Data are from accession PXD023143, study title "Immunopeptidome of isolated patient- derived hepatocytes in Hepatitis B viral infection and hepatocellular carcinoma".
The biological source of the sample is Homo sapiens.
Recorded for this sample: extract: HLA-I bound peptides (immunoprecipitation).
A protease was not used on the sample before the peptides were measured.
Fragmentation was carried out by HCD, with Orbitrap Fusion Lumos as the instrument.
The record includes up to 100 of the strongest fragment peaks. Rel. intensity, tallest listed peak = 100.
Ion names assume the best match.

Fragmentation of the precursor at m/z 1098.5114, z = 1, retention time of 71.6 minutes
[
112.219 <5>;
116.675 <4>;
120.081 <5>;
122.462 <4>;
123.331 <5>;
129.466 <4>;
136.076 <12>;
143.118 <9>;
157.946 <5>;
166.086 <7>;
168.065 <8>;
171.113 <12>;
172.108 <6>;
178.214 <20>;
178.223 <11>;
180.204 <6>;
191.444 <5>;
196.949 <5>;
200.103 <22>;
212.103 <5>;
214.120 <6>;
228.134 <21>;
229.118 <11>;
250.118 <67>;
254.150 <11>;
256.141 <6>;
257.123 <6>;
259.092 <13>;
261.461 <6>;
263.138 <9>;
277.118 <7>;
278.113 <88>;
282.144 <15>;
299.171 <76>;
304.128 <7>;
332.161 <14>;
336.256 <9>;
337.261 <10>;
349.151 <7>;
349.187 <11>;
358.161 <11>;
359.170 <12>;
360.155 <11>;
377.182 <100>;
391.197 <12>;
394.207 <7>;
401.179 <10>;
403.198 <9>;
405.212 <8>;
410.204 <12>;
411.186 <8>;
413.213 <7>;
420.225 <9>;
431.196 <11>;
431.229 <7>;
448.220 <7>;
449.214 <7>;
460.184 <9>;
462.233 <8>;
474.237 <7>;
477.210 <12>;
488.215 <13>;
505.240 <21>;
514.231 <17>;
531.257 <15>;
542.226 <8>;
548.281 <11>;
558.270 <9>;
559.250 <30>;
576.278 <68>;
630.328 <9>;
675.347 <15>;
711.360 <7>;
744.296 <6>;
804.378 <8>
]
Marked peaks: b3 (377.182), b2 (278.113), int. VQA (299.171), b5 (576.278), a2 (250.118), b5-NH3 (559.250), int. QA (200.103), int. VQ (228.134), b4 (505.240), b6 (675.347), int. EE (259.092), b4-NH3 (488.215), imm(Y) (136.076), int. YVQ (391.197), int. AV (171.113), a3 (349.187), int. VE (229.118), int. VEE (358.161), a5 (548.281), int. YV (263.138), b5-H2O (558.270), int. AV-CO (143.118), int. YVQA (462.233), y1 (166.086), y2-H2O (277.118), int. QA-CO (172.108), imm(F) (120.081)
Possible sequences:
  NYVQAVEEF: 99%
PTMs: none
Molecular formula: C50H71N11O17
Precursor mass error: +1.1 ppm
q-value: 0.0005
Protein match: Nuclear autoantigenic sperm protein (NASP, P49321)
Position in protein: 557-565
Species: Homo sapiens
Residues the ladder does not order: N1-Y2